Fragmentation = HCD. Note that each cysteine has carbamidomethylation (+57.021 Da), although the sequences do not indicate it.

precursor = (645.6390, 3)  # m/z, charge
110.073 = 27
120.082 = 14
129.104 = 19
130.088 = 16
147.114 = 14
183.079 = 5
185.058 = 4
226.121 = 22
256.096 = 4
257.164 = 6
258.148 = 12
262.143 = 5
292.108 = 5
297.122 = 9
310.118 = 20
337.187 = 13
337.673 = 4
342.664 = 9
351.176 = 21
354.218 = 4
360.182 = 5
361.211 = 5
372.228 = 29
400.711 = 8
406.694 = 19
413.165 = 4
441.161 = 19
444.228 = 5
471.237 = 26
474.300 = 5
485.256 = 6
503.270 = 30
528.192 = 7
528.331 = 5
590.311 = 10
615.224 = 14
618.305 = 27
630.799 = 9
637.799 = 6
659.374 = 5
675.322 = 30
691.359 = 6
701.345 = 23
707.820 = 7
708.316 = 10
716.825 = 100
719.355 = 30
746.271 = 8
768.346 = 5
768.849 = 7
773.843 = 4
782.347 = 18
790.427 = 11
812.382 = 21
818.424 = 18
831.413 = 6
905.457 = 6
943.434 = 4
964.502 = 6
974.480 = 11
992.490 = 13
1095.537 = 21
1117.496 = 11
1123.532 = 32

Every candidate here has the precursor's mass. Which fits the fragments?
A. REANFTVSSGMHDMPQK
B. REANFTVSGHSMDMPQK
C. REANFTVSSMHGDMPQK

Candidate C. b and y ions matched: 13 for A, 12 for B and 18 for C.

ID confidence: 99%
Ions assigned: 716.825 (b13²⁺), 1123.532 (b10), 503.270 (y4), 719.355 (b6), 675.322 (y6), 372.228 (y3), 110.073 (imm H), 618.305 (b5), 471.237 (b4), 701.345 (b6-H2O), 226.121 (int PQ), 812.382 (y7), 1095.537 (a10), 351.176 (b6-H2O²⁺), 310.118 (int HGD), 406.694 (y7²⁺), 129.104 (y1-H2O), 441.161 (int MHGD), 782.347 (b14²⁺), 818.424 (b7), 130.088 (y1-NH3), 147.114 (y1), 120.082 (imm F), 992.490 (b9), 258.148 (y2-NH3), 790.427 (a7), 974.480 (b9-H2O), 1117.496 (y10), 708.316 (b13-NH3²⁺), 590.311 (a5), 630.799 (b11²⁺), 400.711 (b7-H2O²⁺), 707.820 (b13-H2O²⁺), 905.457 (b8), 964.502 (a9), 691.359 (a6), 257.164 (y2-H2O), 360.182 (b6²⁺), 444.228 (b8-H2O²⁺), 354.218 (y3-H2O), 413.165 (int SMHG)